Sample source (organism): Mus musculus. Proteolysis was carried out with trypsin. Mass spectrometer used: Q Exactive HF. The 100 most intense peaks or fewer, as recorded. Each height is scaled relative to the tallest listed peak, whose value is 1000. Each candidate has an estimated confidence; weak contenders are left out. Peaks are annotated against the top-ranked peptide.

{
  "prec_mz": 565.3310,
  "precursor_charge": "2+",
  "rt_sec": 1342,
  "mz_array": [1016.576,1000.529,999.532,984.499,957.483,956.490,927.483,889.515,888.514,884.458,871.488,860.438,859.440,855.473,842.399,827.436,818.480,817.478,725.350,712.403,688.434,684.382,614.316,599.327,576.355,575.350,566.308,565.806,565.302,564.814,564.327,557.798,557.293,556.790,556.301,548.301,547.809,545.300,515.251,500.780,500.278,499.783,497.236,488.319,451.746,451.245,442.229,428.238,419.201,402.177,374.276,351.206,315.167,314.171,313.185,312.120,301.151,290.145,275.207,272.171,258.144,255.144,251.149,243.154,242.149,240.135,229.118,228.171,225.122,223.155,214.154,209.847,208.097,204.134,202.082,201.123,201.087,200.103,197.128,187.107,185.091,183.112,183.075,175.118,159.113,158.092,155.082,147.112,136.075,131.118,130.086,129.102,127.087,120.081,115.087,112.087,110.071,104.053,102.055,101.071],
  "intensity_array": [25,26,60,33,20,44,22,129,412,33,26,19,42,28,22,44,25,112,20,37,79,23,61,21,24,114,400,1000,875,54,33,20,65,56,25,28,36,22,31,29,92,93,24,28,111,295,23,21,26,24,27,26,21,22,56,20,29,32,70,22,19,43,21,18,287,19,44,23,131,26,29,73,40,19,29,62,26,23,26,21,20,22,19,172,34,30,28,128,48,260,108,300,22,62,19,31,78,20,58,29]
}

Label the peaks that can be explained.
101.071 imm(Q); 102.055 imm(E); 129.102 y(1)-H2O; 130.086 y(1)-NH3; 147.112 y(1); 214.154 a(2); 225.122 b(2)-NH3; 242.149 b(2); 243.154 b(2) isotope; 275.207 y(2); 301.151 int(SNV); 313.185 b(3); 314.171 int(AEI); 315.167 int(ISN); 374.276 y(3); 442.229 b(4); 488.319 y(4); 499.783 y(9)-H2O++; 500.278 y(9)-NH3++; 500.780 y(9)-NH3++ isotope; 575.350 y(5); 576.355 y(5) isotope; 688.434 y(6); 817.478 y(7); 818.480 y(7) isotope; 871.488 y(8)-NH3; 888.514 y(8); 889.515 y(8) isotope; 1016.576 y(9)

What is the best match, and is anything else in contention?
LQAEISNVKK
Est. probability: 99%
Probably mixed in: FRDIQAQPR [z=2] - 175.118 y(1); 272.171 y(2); 419.201 b(3); 599.327 y(5); 827.436 y(7); 859.440 b(7); 956.490 b(8)